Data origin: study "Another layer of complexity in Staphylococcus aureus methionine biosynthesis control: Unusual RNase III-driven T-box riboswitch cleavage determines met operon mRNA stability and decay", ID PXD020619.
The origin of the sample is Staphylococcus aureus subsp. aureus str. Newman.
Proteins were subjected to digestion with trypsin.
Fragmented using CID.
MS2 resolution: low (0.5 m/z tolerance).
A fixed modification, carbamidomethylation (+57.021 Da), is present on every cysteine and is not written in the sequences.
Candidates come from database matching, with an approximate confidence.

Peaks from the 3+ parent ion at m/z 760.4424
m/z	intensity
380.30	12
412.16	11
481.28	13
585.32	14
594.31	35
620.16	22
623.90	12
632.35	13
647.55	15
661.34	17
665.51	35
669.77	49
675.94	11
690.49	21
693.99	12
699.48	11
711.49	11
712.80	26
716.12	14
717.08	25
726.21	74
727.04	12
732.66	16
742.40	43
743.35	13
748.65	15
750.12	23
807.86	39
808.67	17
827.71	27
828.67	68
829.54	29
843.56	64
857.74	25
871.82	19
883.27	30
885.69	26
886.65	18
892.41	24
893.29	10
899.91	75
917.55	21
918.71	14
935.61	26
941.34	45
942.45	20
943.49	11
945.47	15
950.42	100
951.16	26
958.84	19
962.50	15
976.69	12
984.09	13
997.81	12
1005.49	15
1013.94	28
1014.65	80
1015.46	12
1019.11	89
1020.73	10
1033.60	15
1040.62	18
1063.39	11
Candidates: {"K[Label:13C(6)15N(2)]K[Label:13C(6)15N(2)]LEPQDIAEAVLYALTQPK[Label:13C(6)15N(2)]": "99%"}
Modifications: a heavy SILAC label on K1, a heavy SILAC label on K2 and a heavy SILAC label on K20
Intensity explained: 48%
Cleavages seen: 9 of 19
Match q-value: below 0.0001
Protein match: NAD-dependent epimerase/dehydratase (NWMN_2375, A0A0H3KAF8)
Protein's organism: Staphylococcus aureus
Residues whose order the peaks leave open: K1-E4, P5-A11, P19-K20
Ion assignments:
ion	m/z
y3	380.30
y4	481.28
y5	594.31
y6	665.51
b12^2	669.77
b13^2	726.21
b14^2	807.86
y7	828.67
y7 13C	829.54
b15^2	843.56
y16^2	883.27
b16^2	899.91
y8	941.34
y8 13C	942.45
b17^2	950.42
b18^2	1014.65
y9	1040.62
b19^2 or y19-H2O^2	1063.39